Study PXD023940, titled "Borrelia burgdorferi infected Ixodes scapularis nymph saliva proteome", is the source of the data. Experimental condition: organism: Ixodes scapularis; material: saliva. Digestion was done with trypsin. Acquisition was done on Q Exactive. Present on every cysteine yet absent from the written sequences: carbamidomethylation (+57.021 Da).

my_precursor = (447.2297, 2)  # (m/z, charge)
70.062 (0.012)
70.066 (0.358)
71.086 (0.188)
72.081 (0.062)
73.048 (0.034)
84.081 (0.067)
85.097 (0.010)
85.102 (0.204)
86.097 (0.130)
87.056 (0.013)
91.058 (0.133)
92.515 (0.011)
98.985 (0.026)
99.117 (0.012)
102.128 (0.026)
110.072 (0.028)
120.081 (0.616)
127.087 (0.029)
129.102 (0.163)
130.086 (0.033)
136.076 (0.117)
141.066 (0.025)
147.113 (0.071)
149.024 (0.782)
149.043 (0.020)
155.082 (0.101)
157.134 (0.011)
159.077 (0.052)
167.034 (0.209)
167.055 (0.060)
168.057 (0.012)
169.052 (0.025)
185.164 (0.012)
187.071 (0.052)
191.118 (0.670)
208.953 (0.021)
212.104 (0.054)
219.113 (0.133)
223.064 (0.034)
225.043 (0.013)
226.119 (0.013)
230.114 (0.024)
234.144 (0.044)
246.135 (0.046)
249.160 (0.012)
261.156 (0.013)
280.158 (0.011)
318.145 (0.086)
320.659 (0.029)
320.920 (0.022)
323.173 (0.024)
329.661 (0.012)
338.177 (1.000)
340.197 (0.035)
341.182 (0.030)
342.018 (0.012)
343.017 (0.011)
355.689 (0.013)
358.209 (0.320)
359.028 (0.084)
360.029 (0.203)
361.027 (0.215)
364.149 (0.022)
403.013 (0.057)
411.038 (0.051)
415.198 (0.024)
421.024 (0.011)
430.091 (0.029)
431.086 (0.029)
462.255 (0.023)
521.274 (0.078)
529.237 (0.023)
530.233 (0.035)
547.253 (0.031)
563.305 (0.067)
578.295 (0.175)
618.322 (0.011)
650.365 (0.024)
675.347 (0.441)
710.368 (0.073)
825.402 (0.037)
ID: AFPGYPNK
Probability correct: 99%
Mods: none
Formula: C43H60N10O11
Theoretical neutral mass: 892.4443 Da
Intensity explained: 57%
Bonds covered: 6 of 7
Source protein: Putative alpha-macroglobulin (A0A4D5RM39)
Measured neutral mass: 892.445 Da
Stretches of unproven order: A1-F2
Annotation: {"70.07": "immonium P", "84.08": "immonium K-NH3", "87.06": "immonium N", "120.08": "immonium F", "127.09": "int PG-CO", "129.10": "y1-H2O+", "130.09": "y1-NH3+", "136.08": "immonium Y", "147.11": "y1+", "155.08": "int PG", "191.12": "a2+", "212.10": "int PN", "219.11": "b2+", "261.16": "y2+", "318.15": "int PGY", "329.66": "y6-NH3++", "338.18": "y6++", "340.20": "y3-H2O+", "341.18": "y3-NH3+", "358.21": "y3+", "415.20": "int PGYP", "521.27": "y4+", "578.30": "y5+", "675.35": "y6+"}